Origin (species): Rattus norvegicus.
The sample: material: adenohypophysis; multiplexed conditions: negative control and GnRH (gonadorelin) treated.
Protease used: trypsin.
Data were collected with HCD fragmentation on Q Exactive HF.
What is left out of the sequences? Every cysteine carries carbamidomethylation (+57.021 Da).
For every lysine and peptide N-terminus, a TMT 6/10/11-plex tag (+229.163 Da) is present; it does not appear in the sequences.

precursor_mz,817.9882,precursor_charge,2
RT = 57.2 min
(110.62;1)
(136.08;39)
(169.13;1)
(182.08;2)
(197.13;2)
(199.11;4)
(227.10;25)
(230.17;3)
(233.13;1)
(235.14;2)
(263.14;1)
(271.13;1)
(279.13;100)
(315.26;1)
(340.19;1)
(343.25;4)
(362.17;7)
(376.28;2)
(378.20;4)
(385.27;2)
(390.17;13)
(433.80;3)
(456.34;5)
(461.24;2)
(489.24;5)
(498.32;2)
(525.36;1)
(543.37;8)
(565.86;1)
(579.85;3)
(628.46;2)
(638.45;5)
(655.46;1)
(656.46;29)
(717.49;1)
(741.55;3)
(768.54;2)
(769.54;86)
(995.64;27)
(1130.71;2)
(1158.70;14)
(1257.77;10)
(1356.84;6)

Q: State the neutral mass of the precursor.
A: The value is 1633.962 Da, the product of (m/z − 1.00728) and 2.

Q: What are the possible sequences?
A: LLSLLPEYVVPY [very high]

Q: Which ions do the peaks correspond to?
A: 182.08 (y1) | 279.13 (y2) | 378.20 (y3) | 343.25 (b1) | 456.34 (b2) | 543.37 (b3) | 656.46 (b4) | 769.54 (b5) | 995.64 (b7) | 1158.70 (b8) | 1257.77 (b9) | 1356.84 (b10) | 525.36 (b3-H2O) | 638.45 (b4-H2O) | 315.26 (a1) | 628.46 (a4) | 741.55 (a5) | 1130.71 (a8) | 169.13 (VP-CO internal) | 197.13 (VP internal) | 199.11 (PE-CO internal) | 227.10 (PE internal) | 235.14 (YV-CO internal) | 263.14 (YV internal) | 340.19 (LPE internal) | 390.17 (PEY internal) | 489.24 (PEYV internal) | 136.08 (Y immonium) | 230.17 (cleaved tag)